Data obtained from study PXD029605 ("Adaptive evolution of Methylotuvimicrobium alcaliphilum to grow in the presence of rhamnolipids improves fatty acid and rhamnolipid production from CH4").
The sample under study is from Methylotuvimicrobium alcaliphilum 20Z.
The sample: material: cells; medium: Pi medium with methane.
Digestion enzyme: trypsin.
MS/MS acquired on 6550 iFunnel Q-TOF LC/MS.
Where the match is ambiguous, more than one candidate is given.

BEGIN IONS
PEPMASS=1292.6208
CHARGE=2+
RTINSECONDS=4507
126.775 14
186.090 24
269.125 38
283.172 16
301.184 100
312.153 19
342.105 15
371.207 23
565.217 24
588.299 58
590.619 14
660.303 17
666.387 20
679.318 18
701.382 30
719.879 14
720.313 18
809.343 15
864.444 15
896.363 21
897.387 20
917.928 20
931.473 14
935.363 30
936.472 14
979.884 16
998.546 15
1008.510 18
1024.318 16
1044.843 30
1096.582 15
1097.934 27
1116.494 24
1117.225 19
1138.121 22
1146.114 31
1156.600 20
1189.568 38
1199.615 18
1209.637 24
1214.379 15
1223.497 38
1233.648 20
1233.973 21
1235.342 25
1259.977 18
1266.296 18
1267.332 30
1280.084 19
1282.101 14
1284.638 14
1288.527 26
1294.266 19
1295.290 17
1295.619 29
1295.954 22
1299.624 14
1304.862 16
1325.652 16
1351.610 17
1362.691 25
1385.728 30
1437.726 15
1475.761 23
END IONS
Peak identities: 186.090 = b2+; 269.125 = b3-H2O+; 301.184 = y3+; 565.217 = b5+; 588.299 = y6+; 660.303 = b6-H2O+; 701.382 = y7+; 864.444 = y8+; 1233.648 = y12+; 1351.610 = b12+; 1362.691 = y13+; 1475.761 = y14+
Proposed peptide: ANTYDLSDQTIENIAAYIESAPGK - 90%
Share of listed intensity explained: 27% | Cleavages seen: 9 of 23 | From protein: Cytochrome c family protein (MEALZ_1822, G4T1S6) | Location: 85-108 | Organism: Methylotuvimicrobium alcaliphilum | Stretches of unproven order: A1-N2, T3-D5, L6-T10, N13-A16, E19-A21, P22-K24